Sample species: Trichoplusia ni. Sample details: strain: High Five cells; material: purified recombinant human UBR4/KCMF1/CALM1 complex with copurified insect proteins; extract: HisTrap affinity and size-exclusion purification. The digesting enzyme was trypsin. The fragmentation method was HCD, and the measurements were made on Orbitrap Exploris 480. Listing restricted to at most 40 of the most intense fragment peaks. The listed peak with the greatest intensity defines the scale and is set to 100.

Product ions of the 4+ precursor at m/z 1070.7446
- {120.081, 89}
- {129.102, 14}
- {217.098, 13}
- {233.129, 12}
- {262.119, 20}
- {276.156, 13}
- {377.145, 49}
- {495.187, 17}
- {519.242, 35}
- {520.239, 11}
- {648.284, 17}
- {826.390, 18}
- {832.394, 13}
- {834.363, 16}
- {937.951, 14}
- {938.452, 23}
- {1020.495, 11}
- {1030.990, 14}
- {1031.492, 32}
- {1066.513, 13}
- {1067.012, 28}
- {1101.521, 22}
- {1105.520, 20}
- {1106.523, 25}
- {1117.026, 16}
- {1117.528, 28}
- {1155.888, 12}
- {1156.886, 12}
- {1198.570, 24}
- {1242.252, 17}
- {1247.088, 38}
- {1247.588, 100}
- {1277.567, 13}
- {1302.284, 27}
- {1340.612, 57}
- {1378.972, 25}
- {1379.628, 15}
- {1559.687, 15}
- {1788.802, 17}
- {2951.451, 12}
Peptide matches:
  FNDYFEFPRDLDVEPYTAWGLARAEGDASLWEGGEEK - high, 90%
Modifications: none
Calculated mass: 4278.9447 Da
Mass error: +1.1 ppm
Share of listed intensity explained: 68%
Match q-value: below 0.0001
Source protein: ubiquitinyl hydrolase 1 (LOC113492721, A0A7E5VD15)
Location: 1776-1812
Protein's organism: Trichoplusia ni
Order not shown by the fragments: F1-N2, F5-F7, P8-D12, V13-E14, G20-E25, G26-D27, A28-L30, G33-E35, E36-K37
Interpreted peaks: 1247.588 -> y33+++, 120.081 -> Imm-F, 377.145 -> b3, 1247.088 -> y23++, 519.242 -> y5, 1031.492 -> y19++ isotope, 1067.012 -> y20++ isotope, 1117.528 -> y21++ isotope, 1106.523 -> y30+++, 1198.570 -> y22++, 938.452 -> y18++ isotope, 262.119 -> b2, 1105.520 -> y10, 648.284 -> y6, 834.363 -> y7, 1117.026 -> y21++, 1559.687 -> b12, 129.102 -> y1-H2O, 1030.990 -> y19++, 937.951 -> y18++, 1066.513 -> y20++, 1277.567 -> y12, 276.156 -> y2